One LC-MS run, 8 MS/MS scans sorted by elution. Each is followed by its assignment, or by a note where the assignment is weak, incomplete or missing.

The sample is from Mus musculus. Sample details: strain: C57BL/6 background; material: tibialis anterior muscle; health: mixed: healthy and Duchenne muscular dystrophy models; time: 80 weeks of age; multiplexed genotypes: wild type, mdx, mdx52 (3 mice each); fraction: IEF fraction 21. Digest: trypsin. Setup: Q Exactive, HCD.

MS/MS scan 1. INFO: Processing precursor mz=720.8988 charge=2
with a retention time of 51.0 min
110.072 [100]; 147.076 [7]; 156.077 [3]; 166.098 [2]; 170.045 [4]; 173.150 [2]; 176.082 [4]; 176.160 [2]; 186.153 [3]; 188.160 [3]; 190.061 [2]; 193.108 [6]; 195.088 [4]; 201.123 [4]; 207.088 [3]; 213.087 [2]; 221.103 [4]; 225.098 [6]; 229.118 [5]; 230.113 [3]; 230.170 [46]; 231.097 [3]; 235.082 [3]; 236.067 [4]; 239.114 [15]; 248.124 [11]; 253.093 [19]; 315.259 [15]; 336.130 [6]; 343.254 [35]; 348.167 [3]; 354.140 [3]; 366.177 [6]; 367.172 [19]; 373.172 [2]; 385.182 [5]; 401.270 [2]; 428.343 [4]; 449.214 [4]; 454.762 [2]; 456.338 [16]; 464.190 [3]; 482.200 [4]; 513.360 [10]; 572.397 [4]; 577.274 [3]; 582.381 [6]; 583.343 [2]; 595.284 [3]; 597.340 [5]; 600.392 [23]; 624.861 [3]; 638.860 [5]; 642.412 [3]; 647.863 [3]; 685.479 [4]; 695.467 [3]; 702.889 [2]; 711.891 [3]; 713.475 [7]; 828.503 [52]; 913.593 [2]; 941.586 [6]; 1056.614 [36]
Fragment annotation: y1 at 147.076; y2 at 248.124; y3 at 385.182; b1 at 343.254; b2 at 456.338; b3 at 513.360; b4 at 600.392; b5 at 713.475; b6 at 828.503; b7 at 941.586; b8 at 1056.614; b9++ at 597.340; b10++ at 647.863; y2-H2O at 230.113; y2-NH3 at 231.097; y3-H2O at 367.172; y4-H2O at 482.200; y5-H2O at 595.284; b4-H2O at 582.381; b5-H2O at 695.467; b10-H2O++ at 638.860; a1 at 315.259; a2 at 428.343; a4 at 572.397; a5 at 685.479; a7 at 913.593; precursor-H2O++ at 711.891; internal SI at 201.123; internal HT-H2O at 221.103; internal DH-CO at 225.098; internal ID at 229.118; internal HT at 239.114; internal DH at 253.093; internal DHT-H2O at 336.130; internal DHT at 354.140; internal IDH at 366.177; internal GSID at 373.172; H immonium at 110.072; cleaved tag at 230.170
Top hit: (+229.16)-LLGSIDIDHTQ
Assignment confidence: uncertain
Runners-up: (+229.16)-LLGSLDIDHTQ, uncertain
These differ only by I and L, which have the same mass.

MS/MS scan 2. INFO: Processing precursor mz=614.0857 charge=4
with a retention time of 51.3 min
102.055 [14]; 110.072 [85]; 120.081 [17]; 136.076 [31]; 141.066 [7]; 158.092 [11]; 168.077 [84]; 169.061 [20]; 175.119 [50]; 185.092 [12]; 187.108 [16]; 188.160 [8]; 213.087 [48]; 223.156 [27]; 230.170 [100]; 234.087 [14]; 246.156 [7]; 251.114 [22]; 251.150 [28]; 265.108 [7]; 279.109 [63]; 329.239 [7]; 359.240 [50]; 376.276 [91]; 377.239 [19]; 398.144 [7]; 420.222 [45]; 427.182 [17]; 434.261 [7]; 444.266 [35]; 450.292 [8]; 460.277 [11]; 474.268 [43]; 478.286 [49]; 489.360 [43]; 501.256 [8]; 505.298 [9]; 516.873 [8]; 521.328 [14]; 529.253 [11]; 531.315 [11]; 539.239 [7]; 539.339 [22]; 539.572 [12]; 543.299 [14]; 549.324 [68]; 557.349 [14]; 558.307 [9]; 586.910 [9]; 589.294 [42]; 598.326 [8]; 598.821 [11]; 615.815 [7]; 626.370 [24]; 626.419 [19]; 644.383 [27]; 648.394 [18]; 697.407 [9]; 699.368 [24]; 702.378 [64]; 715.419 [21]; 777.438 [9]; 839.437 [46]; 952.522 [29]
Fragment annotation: y1 at 376.276; y2 at 489.360; y3 at 626.419; y7++ at 543.299; b1 at 329.239; b2 at 444.266; b3 at 557.349; b4 at 644.383; b5 at 715.419; y8-H2O++ at 598.326; y8-NH3++ at 598.821; b3-H2O at 539.339; b4-H2O at 626.370; b5-H2O at 697.407; internal PDVD at 427.182; H immonium at 110.072; cleaved tag at 230.170
Top hit: (+229.16)-VDISAPDVDVQGPDW(+3.99)HLK(+229.16)
Assignment confidence: probable

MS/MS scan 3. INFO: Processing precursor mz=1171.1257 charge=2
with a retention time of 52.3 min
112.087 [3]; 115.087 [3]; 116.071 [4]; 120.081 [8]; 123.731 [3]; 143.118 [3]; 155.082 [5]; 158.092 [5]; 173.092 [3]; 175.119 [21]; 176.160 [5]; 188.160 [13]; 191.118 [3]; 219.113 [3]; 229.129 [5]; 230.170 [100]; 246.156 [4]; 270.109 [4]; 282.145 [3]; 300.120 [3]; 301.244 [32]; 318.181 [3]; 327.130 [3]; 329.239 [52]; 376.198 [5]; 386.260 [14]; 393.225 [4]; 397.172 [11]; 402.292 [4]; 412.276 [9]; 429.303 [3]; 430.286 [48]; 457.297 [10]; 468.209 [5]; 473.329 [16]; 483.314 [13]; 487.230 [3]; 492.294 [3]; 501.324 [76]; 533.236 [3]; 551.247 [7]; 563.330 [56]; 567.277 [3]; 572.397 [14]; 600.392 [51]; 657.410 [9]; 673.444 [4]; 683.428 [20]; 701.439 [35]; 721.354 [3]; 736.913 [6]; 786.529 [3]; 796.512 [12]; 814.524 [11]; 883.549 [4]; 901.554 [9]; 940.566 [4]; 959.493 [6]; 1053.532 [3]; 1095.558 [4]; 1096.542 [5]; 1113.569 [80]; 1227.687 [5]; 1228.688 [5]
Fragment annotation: y1 at 175.119; y2 at 246.156; y3 at 393.225; y4 at 492.294; y5 at 563.330; y9 at 959.493; y11 at 1113.569; b1 at 329.239; b2 at 430.286; b3 at 501.324; b4 at 600.392; b5 at 701.439; b6 at 814.524; b7 at 901.554; b11 at 1227.687; y1-NH3 at 158.092; y2-NH3 at 229.129; y3-NH3 at 376.198; y11-H2O at 1095.558; y11-NH3 at 1096.542; b2-H2O at 412.276; b3-H2O at 483.314; b5-H2O at 683.428; b6-H2O at 796.512; b7-H2O at 883.549; b8-H2O at 940.566; a1 at 301.244; a2 at 402.292; a3 at 473.329; a4 at 572.397; a5 at 673.444; a6 at 786.529; internal GP at 155.082; internal TA at 173.092; internal FA-CO at 191.118; internal FA at 219.113; internal PGD at 270.109; internal PPS at 282.145; internal PSD at 300.120; internal AVF at 318.181; internal GPGD at 327.130; internal PPSD at 397.172; internal PPSDA at 468.209; internal PGPPSD at 551.247; internal PPSDAV at 567.277; R-NH3 immonium at 112.087; F immonium at 120.081; cleaved tag at 230.170; b11 13C at 1228.688
Top hit: (+229.16)-VTAVTLSGPGDPGPPSDAVFAR as its M+1 isotope
Assignment confidence: secure

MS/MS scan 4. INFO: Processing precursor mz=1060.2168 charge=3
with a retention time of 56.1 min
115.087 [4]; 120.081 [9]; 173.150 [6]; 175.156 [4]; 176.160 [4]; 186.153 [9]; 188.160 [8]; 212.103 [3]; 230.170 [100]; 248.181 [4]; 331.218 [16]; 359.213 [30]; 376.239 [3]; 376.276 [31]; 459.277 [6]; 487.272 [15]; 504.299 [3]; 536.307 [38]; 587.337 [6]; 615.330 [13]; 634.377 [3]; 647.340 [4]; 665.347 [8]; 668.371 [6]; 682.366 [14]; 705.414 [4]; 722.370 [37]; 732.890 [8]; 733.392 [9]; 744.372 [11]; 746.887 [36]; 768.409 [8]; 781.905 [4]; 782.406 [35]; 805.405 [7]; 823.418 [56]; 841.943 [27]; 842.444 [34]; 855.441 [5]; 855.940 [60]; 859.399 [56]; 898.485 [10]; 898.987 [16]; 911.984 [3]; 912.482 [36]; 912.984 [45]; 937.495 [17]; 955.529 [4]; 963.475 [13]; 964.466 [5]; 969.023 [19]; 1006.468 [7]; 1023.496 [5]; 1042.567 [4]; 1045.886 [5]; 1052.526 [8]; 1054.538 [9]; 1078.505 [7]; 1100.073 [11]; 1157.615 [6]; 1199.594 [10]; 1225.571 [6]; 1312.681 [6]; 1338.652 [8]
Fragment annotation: y1 at 376.276; y2 at 536.307; y3 at 665.347; y4 at 722.370; y5 at 823.418; b1 at 359.213; b2 at 487.272; b3 at 615.330; b4 at 744.372; b5 at 859.399; b6 at 1006.468; b7++ at 682.366; b8++ at 746.887; b9++ at 782.406; b10++ at 855.940; b11++ at 912.482; b12++ at 969.023; b13++ at 1042.567; b14++ at 1100.073; y3-H2O at 647.340; y5-H2O at 805.405; b18-H2O++ at 1312.681; a1 at 331.218; a2 at 459.277; a3 at 587.337; internal FK(+229.16)E at 634.377; internal FK(+229.16)EA at 705.414; F immonium at 120.081; cleaved tag at 230.170; b11++ 13C at 912.984
Top hit: (+229.16)-EQQEDFK(+229.16)EAFLLFDRTGEC(+57.02)K(+229.16) as its M+1 isotope
Assignment confidence: probable

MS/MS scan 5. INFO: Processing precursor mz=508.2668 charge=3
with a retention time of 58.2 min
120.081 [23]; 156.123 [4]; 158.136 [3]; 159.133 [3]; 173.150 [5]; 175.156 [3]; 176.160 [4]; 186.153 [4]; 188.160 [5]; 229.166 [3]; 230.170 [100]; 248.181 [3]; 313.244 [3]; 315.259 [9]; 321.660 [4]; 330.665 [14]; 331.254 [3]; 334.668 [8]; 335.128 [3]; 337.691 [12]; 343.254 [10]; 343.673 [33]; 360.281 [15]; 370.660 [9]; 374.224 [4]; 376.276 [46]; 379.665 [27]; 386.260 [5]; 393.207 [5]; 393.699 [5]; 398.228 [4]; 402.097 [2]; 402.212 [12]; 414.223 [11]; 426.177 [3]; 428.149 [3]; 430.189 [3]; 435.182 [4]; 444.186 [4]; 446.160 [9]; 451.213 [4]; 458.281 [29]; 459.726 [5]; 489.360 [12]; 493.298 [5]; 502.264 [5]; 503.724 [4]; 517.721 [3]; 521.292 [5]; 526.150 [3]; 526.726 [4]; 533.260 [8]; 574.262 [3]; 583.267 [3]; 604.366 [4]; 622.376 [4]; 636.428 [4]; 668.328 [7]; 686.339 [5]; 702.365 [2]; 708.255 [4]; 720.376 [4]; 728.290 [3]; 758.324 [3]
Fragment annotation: y1 at 376.276; y2 at 489.360; y3 at 636.428; y5++ at 459.726; y6++ at 533.260; b1 at 343.254; b2 at 458.281; b4 at 758.324; y5-NH3++ at 451.213; a1 at 315.259; precursor-H2O+++ at 502.264; F immonium at 120.081; cleaved tag at 230.170
Top hit: (+229.16)-IDFDEFLK(+229.16) with a calcium ion in place of two protons (+37.947 Da); the site is not settled
Assignment confidence: probable

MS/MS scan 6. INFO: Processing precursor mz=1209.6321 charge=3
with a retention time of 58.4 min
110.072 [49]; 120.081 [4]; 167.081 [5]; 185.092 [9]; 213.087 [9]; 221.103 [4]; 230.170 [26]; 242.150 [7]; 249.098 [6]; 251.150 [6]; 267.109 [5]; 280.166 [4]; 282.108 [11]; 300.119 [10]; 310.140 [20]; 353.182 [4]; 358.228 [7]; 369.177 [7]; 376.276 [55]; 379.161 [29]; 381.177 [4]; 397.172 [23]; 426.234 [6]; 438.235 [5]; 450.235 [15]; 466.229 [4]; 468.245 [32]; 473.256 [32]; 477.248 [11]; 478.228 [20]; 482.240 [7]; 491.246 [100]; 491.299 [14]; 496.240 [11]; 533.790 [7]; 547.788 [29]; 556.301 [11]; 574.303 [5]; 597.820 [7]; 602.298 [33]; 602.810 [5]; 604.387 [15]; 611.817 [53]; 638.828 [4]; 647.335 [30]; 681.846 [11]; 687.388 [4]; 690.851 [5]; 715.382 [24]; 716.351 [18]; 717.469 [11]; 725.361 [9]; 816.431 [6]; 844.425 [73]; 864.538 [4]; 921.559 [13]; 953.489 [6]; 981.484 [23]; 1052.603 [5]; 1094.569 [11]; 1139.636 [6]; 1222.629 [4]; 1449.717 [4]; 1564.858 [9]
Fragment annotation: y1 at 376.276; y2 at 491.299; y3 at 604.387; y4 at 717.469; y5 at 864.538; y6 at 921.559; y7 at 1052.603; y8 at 1139.636; y12 at 1564.858; b1 at 358.228; b2 at 473.256; b3 at 602.298; b4 at 715.382; b5 at 844.425; b6 at 981.484; b6++ at 491.246; b7 at 1094.569; b7++ at 547.788; b8 at 1222.629; b8++ at 611.817; b9++ at 647.335; b10++ at 690.851; b6-H2O++ at 482.240; b8-H2O++ at 602.810; b9-NH3++ at 638.828; b10-H2O++ at 681.846; b11-H2O at 1449.717; b11-H2O++ at 725.361; a3 at 574.303; a4 at 687.388; a5 at 816.431; a6 at 953.489; internal PS-H2O at 167.081; internal PS at 185.092; internal PD at 213.087; internal LQ at 242.150; internal EH-H2O at 249.098; internal HL at 251.150; internal EH at 267.109; internal PDS-H2O at 282.108; internal PDS at 300.119; internal PPD at 310.140; internal PPDS at 397.172; internal PSLQ at 426.234; internal PPDSV at 496.240; H immonium at 110.072; F immonium at 120.081; cleaved tag at 230.170
Top hit: (+229.16)-QDEIEHLQASSVPPDSVPSLQSMGFLLDK(+229.16) as its M+1 isotope
Assignment confidence: secure

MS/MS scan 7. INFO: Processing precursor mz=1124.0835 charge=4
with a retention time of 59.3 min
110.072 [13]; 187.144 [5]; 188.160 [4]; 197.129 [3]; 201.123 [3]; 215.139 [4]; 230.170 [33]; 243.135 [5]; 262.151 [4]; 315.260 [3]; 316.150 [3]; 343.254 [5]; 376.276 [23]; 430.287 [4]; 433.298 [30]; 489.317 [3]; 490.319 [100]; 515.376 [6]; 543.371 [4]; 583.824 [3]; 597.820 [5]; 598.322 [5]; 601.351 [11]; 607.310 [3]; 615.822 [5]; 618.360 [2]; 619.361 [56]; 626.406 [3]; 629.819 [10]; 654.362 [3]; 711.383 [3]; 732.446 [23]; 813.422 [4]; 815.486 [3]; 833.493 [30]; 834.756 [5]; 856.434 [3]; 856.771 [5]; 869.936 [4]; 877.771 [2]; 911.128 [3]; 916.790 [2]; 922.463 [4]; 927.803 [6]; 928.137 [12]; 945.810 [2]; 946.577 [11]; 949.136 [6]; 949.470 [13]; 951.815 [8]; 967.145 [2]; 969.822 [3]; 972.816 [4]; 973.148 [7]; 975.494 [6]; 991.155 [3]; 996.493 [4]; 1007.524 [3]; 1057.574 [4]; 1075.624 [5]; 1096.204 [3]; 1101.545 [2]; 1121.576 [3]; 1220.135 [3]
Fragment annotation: y1 at 376.276; y2 at 433.298; y3 at 490.319; y4 at 619.361; y5 at 732.446; y6 at 833.493; y7 at 946.577; y8 at 1075.624; b1 at 343.254; b2 at 430.287; b3 at 543.371; b7 at 1007.524; b8 at 1121.576; b9++ at 629.819; b18+++ at 834.756; b19+++ at 877.771; b21+++ at 949.136; b22+++ at 972.816; b23+++ at 996.493; b26+++ at 1101.545; y4-H2O at 601.351; y6-H2O at 815.486; b4-CH4SO at 626.406; b8-CH4SO at 1057.574; a1 at 315.260; a3 at 515.376; internal IT-CO at 187.144; internal IT-H2O at 197.129; internal SI at 201.123; internal IT at 215.139; internal LE at 243.135; internal LSD at 316.150; H immonium at 110.072; cleaved tag at 230.170; b21+++ 13C at 949.470; b22+++ 13C at 973.148
Top hit: (+229.16)-LSIM(+15.99)TSENHLNNSDK(+229.16)EVDEVDAALSDLEITLEGGK(+229.16) as its M+3 isotope
Assignment confidence: favoured
Runners-up: (+229.16)-LSIM(+15.99)TSENHLNN(+0.98)SDK(+229.16)EVDEVDAALSDLEITLEGGK(+229.16) as its M+2 isotope, outside chance; (+229.16)-LSIM(+15.99)TSENHLN(+0.98)NSDK(+229.16)EVDEVDAALSDLEITLEGGK(+229.16) as its M+2 isotope, outside chance
The 1 Da shift has two readings: isotope or deamidation.

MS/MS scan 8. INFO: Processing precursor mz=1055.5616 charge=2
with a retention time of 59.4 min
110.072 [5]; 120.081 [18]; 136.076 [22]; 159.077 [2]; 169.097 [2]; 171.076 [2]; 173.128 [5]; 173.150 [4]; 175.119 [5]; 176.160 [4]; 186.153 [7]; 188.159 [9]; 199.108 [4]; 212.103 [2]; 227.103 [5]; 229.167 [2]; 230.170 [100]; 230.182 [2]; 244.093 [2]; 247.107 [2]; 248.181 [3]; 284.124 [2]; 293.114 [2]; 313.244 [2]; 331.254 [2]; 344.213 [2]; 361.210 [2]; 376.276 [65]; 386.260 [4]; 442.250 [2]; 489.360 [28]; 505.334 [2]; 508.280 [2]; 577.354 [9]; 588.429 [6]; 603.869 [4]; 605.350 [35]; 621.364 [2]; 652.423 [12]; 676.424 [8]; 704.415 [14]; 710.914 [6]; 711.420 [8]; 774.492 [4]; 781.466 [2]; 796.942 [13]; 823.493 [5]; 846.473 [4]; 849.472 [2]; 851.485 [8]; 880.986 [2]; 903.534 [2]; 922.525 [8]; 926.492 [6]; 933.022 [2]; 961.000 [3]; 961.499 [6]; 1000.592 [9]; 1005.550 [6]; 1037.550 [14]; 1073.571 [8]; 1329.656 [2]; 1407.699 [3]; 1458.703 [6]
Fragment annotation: y1 at 376.276; y2 at 489.360; y3 at 652.423; y4 at 781.466; y6 at 1073.571; b2 at 605.350; b3 at 704.415; b4 at 851.485; b5 at 922.525; b6 at 1037.550; b8 at 1329.656; b9 at 1458.703; a2 at 577.354; a3 at 676.424; a4 at 823.493; internal YE at 293.114; F immonium at 120.081; Y immonium at 136.076; cleaved tag at 230.170
Top hit: (+229.16)-FK(+100.02)VFADYEEYIK(+229.16)
Assignment confidence: probable